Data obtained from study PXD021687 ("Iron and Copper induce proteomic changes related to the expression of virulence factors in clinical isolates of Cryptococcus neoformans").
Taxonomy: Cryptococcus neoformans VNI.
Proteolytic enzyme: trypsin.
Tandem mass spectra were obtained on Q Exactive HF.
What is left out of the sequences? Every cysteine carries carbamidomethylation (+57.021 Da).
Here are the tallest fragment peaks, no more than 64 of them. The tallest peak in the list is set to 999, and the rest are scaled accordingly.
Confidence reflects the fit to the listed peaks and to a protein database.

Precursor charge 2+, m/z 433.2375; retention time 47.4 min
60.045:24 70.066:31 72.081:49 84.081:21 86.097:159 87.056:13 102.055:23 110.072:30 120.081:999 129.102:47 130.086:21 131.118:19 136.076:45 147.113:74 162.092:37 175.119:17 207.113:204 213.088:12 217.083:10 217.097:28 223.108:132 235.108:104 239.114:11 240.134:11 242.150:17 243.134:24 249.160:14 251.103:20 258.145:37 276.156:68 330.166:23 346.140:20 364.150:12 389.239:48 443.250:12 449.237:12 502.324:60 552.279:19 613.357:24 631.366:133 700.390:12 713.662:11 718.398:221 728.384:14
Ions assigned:
y1: 147.113
y2: 276.156
y3: 389.239
y4: 502.324
y5: 631.366
y6: 718.398
b2: 235.108
b3: 364.150
y1-H2O: 129.102
y1-NH3: 130.086
y2-H2O: 258.145
y5-H2O: 613.357
y6-H2O: 700.390
b2-H2O: 217.097
b3-H2O: 346.140
a2: 207.113
internal SE: 217.083
internal EL: 243.134
internal SEL: 330.166
internal SELI: 443.250
S immonium: 60.045
K-NH3 immonium: 84.081
L/I immonium: 86.097
E immonium: 102.055
F immonium: 120.081
Suggested sequence: FSELIEK (0.99)
Formula: C40H64N8O13; Calculated mass: 864.4593 Da; Precursor error: +1.3 ppm; Backbone bonds with an ion: 6 of 6; Protein: Elongation factor 1-alpha (CNAG_06125, J9W2J0); Position in protein: 370-376; Taxon: Cryptococcus neoformans